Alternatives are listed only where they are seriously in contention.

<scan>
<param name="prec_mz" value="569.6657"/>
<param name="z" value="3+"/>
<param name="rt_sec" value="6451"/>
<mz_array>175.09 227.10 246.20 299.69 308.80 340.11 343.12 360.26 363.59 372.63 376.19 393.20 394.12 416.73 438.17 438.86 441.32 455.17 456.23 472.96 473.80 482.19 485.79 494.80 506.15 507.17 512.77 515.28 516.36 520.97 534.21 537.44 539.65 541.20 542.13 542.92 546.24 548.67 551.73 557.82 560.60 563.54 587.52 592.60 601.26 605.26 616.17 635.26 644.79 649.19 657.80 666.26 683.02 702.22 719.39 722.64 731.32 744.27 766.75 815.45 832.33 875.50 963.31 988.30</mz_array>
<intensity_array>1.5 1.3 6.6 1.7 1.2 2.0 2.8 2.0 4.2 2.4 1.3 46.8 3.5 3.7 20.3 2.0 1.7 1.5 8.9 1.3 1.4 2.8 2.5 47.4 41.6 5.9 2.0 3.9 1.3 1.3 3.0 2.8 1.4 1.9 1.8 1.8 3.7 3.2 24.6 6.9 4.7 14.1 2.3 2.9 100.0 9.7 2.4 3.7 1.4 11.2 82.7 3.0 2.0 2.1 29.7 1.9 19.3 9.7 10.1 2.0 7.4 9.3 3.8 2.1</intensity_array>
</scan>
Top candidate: (tmt)-ATLTQMLNVIFAR
Confidence in the match: 99%
Not ruled out: none in contention
Modifications: a TMT 6/10/11-plex tag on the N-terminus; Elemental formula: C74[13C]4H132N19[15N]O20S; Calculated mass: 1705.9752 Da; Matched intensity: 84%; Protein: Brefeldin A-inhibited guanine nucleotide-exchange protein 1 (Arfgef1, G3X9K3); Neutral mass: 1705.975 Da; Order not fixed by the main ion series: A1-L3
Fragment assignments: 601.26 [b9++], 657.80 [b10++], 494.80 [b7++], 393.20 [y3], 506.15 [y4], 719.39 [y6], 551.73 [b8++], 438.17 [b6++], 731.32 [b11++], 563.54 [precursor-H2O+++], 766.75 [b12++], 605.26 [y5], 744.27 [b5], 875.50 [b6], 832.33 [y7], 246.20 [y2], 507.17 [y4 13C], 515.28 [b3], 963.31 [y8], 546.24 [y9++], 416.73 [y7++], 394.12 [y3 13C], 482.19 [y8++], 485.79 [b7-H2O++], 616.17 [b4], 988.30 [b7], 516.36 [b3 13C]

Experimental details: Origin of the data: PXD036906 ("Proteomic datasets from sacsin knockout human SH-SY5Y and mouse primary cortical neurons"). The biological material was derived from Mus musculus. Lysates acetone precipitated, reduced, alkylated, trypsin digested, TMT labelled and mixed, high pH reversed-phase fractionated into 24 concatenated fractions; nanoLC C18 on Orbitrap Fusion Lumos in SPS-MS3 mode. Proteolysis was carried out with trypsin. Peptide fragmentation: CID. Fragment m/z values are accurate only to about 0.5.